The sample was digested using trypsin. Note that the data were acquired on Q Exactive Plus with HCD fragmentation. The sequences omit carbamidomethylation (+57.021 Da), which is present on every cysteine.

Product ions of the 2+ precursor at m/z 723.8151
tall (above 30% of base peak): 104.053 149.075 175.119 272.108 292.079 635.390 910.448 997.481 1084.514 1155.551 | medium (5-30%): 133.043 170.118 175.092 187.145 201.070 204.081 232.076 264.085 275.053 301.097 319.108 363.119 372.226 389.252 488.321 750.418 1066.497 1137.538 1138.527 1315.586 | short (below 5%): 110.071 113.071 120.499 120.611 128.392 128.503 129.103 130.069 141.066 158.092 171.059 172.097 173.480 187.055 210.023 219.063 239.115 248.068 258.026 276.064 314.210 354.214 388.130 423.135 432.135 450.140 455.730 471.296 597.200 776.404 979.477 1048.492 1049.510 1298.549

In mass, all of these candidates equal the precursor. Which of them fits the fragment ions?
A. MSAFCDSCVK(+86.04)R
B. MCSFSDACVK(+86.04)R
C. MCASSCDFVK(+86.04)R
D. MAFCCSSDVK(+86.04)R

Selected: C, MCASSCDFVK(+86.04)R.

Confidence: 90%
What each peak is:
- y9, 1155.551
- y8, 1084.514
- y7, 997.481
- b2, 292.079
- y4, 635.390
- Imm-M, 104.053
- y1, 175.119
- y6, 910.448
- CA-CO internal, 204.081
- y5, 750.418
- a2, 264.085
- y2, 389.252
- Imm-C(cam), 133.043
- b3, 363.119
- y10, 1315.586
- CA internal, 232.076
- y2-NH3, 372.226
- y3, 488.321
- y9-H2O, 1137.538
- CAS internal, 319.108
- y8-H2O, 1066.497
- y9-NH3, 1138.527
- CAS-H2O internal, 301.097
- y3-NH3, 471.296
- CD internal, 276.064
- CDF internal, 423.135
- y10-NH3, 1298.549
- y6^2+, 455.730
- y7-H2O, 979.477
- y1-NH3, 158.092
- b4-H2O, 432.135
- VK(+86.04) internal, 314.210